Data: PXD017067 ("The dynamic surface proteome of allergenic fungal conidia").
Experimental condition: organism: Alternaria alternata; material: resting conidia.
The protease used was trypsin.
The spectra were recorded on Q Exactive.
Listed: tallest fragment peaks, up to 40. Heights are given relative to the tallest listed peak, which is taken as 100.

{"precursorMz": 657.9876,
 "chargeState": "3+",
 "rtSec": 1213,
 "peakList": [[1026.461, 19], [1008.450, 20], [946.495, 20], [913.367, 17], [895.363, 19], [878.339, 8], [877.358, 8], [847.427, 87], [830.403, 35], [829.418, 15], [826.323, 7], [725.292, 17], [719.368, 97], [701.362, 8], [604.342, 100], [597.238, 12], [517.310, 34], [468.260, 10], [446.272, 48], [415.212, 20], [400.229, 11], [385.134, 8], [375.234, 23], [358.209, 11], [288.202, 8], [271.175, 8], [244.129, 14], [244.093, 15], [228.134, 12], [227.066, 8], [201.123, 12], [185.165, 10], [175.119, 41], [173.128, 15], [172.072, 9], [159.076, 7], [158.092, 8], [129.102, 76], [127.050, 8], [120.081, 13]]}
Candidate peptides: {"GNSNSHQTSLVQDSAASLR": "99%"}
Mods: none; Formula: C78H130N28O32; Mass error: +0.2 ppm; Intensity explained: 80%; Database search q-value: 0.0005; Measured neutral mass: 1970.941 Da
Peak labels:
175.119: y1
288.202: y2
375.234: y3
446.272: y4
517.310: y5
604.342: y6
719.368: y7
847.427: y8
946.495: y9
172.072: b2
597.238: b6
725.292: b7
913.367: b9
1026.461: b10
158.092: y1-17
271.175: y2-17
358.209: y3-17
701.362: y7-18
829.418: y8-18
830.403: y8-17
415.212: y8-18^2+
895.363: b9-18
1008.450: b10-18
159.076: int SA
173.128: int SL-28
201.123: int SL
228.134: int VQ
244.093: int QD